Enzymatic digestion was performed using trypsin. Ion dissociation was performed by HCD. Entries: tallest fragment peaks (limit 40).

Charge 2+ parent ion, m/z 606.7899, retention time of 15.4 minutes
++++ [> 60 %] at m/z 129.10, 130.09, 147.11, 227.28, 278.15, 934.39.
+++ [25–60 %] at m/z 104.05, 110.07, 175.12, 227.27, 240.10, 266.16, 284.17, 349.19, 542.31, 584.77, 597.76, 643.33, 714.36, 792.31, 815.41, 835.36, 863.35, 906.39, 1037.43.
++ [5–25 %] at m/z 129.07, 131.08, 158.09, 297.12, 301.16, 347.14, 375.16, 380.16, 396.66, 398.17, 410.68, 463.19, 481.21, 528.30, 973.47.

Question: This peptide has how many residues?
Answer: Residue count: 11.

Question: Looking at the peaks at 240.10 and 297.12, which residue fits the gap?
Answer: Peak-to-peak difference 57.02; matches glycine (G), residue mass 57.02.

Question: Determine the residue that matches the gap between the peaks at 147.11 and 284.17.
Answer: The separation is 137.06, consistent with histidine (H) at residue mass 137.06.

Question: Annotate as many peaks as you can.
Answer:
y1: 147.11
y2: 284.17
y4: 528.30
y5: 643.33
y6: 714.36
y7: 815.41
y9: 973.47
b2: 240.10
b3: 297.12
b4: 398.17
y1-H2O: 129.10
y1-NH3: 130.09
y2-H2O: 266.16
b4-H2O: 380.16
b5-H2O: 481.21
immonium M: 104.05
immonium H: 110.07

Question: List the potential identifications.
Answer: (pyro)-QQGTTADMIHK, near certain, 99%